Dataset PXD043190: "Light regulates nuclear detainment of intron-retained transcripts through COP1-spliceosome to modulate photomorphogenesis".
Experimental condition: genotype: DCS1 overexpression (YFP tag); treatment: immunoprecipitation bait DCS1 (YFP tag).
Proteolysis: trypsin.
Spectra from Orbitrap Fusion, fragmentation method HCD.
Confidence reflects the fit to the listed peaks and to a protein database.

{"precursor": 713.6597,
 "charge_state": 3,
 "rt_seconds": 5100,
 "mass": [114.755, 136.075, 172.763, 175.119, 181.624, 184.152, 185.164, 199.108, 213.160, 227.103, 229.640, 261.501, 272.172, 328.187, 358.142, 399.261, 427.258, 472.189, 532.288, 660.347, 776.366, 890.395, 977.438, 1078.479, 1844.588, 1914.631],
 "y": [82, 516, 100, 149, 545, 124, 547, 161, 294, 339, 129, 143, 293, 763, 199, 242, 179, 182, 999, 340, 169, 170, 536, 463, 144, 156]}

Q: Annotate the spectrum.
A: 175.12 y1; 272.17 y2; 532.29 y4; 660.35 y5; 890.40 y7; 977.44 y8; 1078.48 y9; 213.16 b2; 328.19 b3; 427.26 b4; 185.16 a2; 399.26 a4; 199.11 internal PE-CO; 227.10 internal PE; 358.14 internal PEM; 472.19 internal PEMN; 136.08 imm. Y

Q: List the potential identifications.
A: {"LVDVPEMNYTSDDQPYPR": "99%"}

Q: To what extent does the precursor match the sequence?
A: The computed m/z is 713.6615; the error is therefore -2.5 ppm.

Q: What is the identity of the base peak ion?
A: The peak at m/z 532.288 is the ion y4, which here means the last 4 residues (PYPR), charge 1+.

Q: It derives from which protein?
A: Long chain acyl-CoA synthetase 7, peroxisomal (LACS7, Q8LKS5), residues 481 to 498 (shared; other genes: 3).